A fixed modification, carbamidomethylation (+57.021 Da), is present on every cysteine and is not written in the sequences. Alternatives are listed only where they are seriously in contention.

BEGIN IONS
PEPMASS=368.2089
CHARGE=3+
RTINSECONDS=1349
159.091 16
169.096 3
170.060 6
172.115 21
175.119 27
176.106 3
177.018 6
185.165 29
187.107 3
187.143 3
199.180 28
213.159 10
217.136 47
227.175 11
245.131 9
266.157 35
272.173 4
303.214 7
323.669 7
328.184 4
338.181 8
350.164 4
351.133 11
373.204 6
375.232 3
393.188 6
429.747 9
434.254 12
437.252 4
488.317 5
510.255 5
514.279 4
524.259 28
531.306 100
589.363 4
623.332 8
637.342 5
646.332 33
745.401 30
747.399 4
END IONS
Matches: {"MLIVDPMKR": "secure"}
Chemical formula: C48H87N13O12S2 | Theoretical neutral mass: 1101.6039 Da | Mass error: +0.9 ppm | Intensity explained: 72% | Cleavages seen: 7 of 8 | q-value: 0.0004 | Measured neutral mass: 1101.605 Da
Marked peaks: y4 (531.306); a2 (217.136); y4^2 (266.157); y5 (646.332); y6 (745.401); int(IV-CO) (185.165); int(LI-CO) (199.180); y1 (175.119); y3 (434.254); int(LI) (227.175); int(IV) (213.159); b2 (245.131); y7^2 (429.747); y5^2 (323.669); y2 (303.214); y6^2 (373.204); y4-NH3 (514.279); int(IVD) (328.184)

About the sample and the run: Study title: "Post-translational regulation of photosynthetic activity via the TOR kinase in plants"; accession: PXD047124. The sample analysed here came from Nicotiana benthamiana. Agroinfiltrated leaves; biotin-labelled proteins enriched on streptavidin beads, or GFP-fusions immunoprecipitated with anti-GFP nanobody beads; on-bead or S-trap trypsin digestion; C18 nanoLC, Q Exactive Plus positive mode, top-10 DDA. Recorded for this sample: material: leaf; treatment: AZD-8055 (TOR inhibitor); dose: 10 µM. Proteins were digested with trypsin. Fragmentation | HCD.